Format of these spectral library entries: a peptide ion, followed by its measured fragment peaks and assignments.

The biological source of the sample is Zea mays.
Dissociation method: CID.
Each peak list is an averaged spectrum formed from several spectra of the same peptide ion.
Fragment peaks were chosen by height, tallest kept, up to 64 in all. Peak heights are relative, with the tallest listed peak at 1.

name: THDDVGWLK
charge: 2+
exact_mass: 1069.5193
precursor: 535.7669
969.471:0.07 = y8
935.521:0.07
924.410:0.11 = b8
906.394:0.06 = b8-H2O
873.449:0.05
857.436:0.15
836.454:0.21
832.407:1.00 = y7
823.356:0.09
815.407:0.17
811.326:0.45 = b7
798.372:0.13
795.356:0.10
794.344:0.05
783.331:0.27 = a7
772.455:0.24
767.336:0.09
765.325:0.03
744.357:0.19
717.383:0.19 = y6
710.275:0.15
709.287:0.06
701.370:0.06
694.305:0.07
686.367:0.15
682.268:0.11
659.370:0.20
625.249:0.51 = b6
602.356:0.20 = y5
581.231:0.05
574.315:0.07
573.219:0.12
572.321:0.13
571.275:0.07
568.227:0.22 = b5
558.331:0.09
545.227:0.21
542.241:0.04
540.234:0.05 = a5
509.236:0.07
505.234:0.08
503.288:0.19 = y4
490.232:0.08
485.234:0.57 = y8++
469.159:0.14 = b4
446.271:0.07 = y3
430.203:0.04
408.181:0.07
354.133:0.17 = b3
260.193:0.12 = y2
239.110:0.16 = b2
Estimated confidence: near certain

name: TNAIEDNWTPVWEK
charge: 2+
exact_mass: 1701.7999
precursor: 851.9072
1417.677:0.08 = y11 isotope
1416.660:0.07 = y11
1304.582:0.32 = y10 isotope
1303.579:0.31 = y10
1174.535:0.25 = y9
1059.512:0.14 = y8
1045.445:0.15 = b9
1029.426:0.09
945.470:0.21 = y7
944.398:0.17 = b8
927.378:0.09 = b8-NH3
916.398:0.09 = a8
843.382:0.33 = precursor-NH3++
842.888:0.19 = precursor-H2O++
759.393:0.50 = y6
758.322:0.11 = b7
744.351:0.10 = y12++
741.296:0.09 = b7-NH3
673.340:0.47
658.345:1.00 = y5
644.278:0.15 = b6
529.254:0.22 = b5
462.227:0.35 = y3
400.214:0.24 = b4
383.193:0.11
372.219:0.13 = a4
355.191:0.14
287.130:0.48 = b3
216.094:0.15 = b2
Estimated confidence: near certain